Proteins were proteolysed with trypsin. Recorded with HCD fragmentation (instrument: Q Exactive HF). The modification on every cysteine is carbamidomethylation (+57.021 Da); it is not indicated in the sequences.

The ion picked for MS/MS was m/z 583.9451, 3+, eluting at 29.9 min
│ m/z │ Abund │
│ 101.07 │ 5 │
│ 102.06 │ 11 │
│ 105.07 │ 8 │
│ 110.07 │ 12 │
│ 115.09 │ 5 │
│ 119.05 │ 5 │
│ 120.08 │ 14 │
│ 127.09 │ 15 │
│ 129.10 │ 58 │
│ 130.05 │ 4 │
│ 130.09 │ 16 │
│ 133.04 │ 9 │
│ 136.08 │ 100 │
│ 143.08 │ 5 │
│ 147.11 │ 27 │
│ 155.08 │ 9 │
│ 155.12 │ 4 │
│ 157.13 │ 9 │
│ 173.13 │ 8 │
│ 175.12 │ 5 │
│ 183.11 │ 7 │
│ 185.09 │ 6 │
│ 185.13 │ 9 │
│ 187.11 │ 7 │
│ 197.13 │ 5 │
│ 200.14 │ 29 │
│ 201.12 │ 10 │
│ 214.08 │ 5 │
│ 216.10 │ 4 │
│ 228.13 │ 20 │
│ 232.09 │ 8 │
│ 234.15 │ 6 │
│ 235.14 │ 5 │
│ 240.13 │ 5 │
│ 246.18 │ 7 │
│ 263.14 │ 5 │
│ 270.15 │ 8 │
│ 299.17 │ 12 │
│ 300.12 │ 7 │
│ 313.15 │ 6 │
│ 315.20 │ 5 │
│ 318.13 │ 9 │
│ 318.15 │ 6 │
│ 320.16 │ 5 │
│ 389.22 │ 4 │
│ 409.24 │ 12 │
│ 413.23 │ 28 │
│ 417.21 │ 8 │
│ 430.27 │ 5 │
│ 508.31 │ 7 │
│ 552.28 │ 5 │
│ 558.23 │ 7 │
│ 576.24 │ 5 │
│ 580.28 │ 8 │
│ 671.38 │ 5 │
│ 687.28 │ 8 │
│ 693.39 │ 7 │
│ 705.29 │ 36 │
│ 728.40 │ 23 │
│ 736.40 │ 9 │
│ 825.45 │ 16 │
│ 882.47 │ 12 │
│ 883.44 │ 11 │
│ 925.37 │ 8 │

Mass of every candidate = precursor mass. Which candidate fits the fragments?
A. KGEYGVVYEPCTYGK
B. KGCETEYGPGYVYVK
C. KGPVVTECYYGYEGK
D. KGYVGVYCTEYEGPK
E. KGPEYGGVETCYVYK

KGCETEYGPGYVYVK, candidate B. b and y ions with a match: 1 for A, 12 for B, 1 for C, 1 for D and 2 for E.

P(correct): 0.99
Annotation: 102.06 [imm. E] | 127.09 [internal GP-CO] | 129.10 [y1-H2O+] | 130.09 [y1-NH3+] | 133.04 [imm. C(cam)] | 136.08 [imm. Y] | 147.11 [y1+] | 155.08 [internal GP] | 235.14 [internal YV-CO] | 246.18 [y2+] | 263.14 [internal YV] | 320.16 [internal GYV] | 409.24 [y3+] | 413.23 [y7++] | 417.21 [internal PGYV] | 508.31 [y4+] | 558.23 [b5-H2O+] | 576.24 [b5+] | 580.28 [internal PGYVY] | 671.38 [y5+] | 687.28 [b6-H2O+] | 705.29 [b6+] | 728.40 [y6+] | 825.45 [y7+] | 882.47 [y8+] | 925.37 [b8+]